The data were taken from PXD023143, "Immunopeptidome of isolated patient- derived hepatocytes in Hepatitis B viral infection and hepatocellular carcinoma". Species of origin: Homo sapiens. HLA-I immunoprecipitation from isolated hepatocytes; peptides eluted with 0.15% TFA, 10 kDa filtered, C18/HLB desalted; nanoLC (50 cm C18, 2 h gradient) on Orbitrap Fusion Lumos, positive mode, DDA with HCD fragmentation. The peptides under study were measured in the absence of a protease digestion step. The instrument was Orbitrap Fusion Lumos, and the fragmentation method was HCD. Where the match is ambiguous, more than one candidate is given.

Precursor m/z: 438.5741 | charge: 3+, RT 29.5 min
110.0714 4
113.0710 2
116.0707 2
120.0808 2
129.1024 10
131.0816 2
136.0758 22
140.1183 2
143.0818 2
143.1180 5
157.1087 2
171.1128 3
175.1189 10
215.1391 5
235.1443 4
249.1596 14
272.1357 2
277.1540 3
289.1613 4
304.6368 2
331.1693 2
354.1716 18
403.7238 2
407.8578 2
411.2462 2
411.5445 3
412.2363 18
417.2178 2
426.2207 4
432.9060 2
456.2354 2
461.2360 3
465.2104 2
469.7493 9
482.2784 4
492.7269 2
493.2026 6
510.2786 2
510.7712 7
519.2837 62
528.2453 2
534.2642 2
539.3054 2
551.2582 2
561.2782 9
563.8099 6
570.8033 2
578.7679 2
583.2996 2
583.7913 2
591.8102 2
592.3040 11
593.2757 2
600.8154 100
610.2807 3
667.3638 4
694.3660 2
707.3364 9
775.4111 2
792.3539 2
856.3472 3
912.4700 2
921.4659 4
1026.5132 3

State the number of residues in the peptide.
It contains 10 residues.

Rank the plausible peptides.
IYVDRQLHNR 0.99

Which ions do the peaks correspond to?
175.1189	y1
289.1613	y2
426.2207	y3
539.3054	y4
667.3638	y5
412.2363	y6(2+)
469.7493	y7(2+)
519.2837	y8(2+)
600.8154	y9(2+)
277.1540	b2
775.4111	b6
157.1087	y1-H2O
272.1357	y2-NH3
403.7238	y6-NH3(2+)
921.4659	y7-NH3
461.2360	y7-NH3(2+)
510.2786	y8-H2O(2+)
510.7712	y8-NH3(2+)
591.8102	y9-H2O(2+)
592.3040	y9-NH3(2+)
249.1596	a2
534.2642	int(YVDR)
110.0714	imm. H
136.0758	imm. Y

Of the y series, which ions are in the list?
y1, y2, y3, y4, y5, y6, y7, y8 and y9.

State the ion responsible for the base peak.
m/z 600.8154 is due to y9(2+), that is, the last 9 residues (YVDRQLHNR), charge 2+.

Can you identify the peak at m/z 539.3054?
That's y4 at m/z 539.3054, in other words the last 4 residues (LHNR), charge 1+.

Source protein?
V-type proton ATPase subunit B, kidney isoform (ATP6V1B1, P15313), residues 371 to 380; the same sequence is also encoded elsewhere (other genes: 1).